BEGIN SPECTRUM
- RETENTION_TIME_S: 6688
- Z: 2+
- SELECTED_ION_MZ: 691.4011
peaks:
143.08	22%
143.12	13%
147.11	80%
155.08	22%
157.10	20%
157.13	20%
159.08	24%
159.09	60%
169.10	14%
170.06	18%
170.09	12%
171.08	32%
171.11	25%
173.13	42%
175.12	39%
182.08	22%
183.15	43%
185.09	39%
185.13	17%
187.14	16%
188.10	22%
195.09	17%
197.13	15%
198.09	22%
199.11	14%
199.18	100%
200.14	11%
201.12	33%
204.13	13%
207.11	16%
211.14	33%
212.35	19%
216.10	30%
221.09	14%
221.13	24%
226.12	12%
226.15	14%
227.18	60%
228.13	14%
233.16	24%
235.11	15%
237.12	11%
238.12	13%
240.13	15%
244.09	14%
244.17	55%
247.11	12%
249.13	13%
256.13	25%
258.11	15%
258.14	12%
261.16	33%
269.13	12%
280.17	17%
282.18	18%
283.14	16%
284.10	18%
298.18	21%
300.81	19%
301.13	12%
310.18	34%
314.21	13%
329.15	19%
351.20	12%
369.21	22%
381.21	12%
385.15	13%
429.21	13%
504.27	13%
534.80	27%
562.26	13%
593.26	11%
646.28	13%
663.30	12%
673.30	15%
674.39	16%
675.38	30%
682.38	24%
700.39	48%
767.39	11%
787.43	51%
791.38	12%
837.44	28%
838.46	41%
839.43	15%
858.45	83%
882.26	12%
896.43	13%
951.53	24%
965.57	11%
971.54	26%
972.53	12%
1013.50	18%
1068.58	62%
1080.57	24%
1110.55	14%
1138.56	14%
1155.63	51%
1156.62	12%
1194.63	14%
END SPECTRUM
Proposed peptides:
  LISPLASPVDEIK (0.99)
Modified residues: none
Elemental formula: C63H108N14O20
Monoisotopic mass: 1380.7864 Da
Error: +0.9 ppm
Matched intensity: 32%
Bonds covered: 8 of 12
Organism: Rattus norvegicus
Precursor neutral mass: 1380.788 Da
Order taken from the database: P8-V9, D10-I12
Fragment annotation: 147.11 y1, 504.27 y4, 700.39 y6, 787.43 y7, 858.45 y8, 971.54 y9, 1068.58 y10, 534.80 y10(2+), 1155.63 y11, 227.18 b2, 314.21 b3, 682.38 y6-18, 199.18 a2, 238.12 internal ASP-18, 256.13 internal ASP, 280.17 internal ISP-18, 282.18 internal PLA, 298.18 internal ISP, 369.21 internal SPLA

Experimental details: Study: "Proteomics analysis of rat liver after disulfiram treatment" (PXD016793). Organism(s): Rattus norvegicus. Sample conditions: strain: Sprague-Dawley; material: liver; treatment: none (standard diet alone); dose: 0 mg/kg body weight; medium: standard diet; time: 12 weeks. The digesting enzyme was trypsin. MS instrument: Q Exactive | fragmentation: HCD.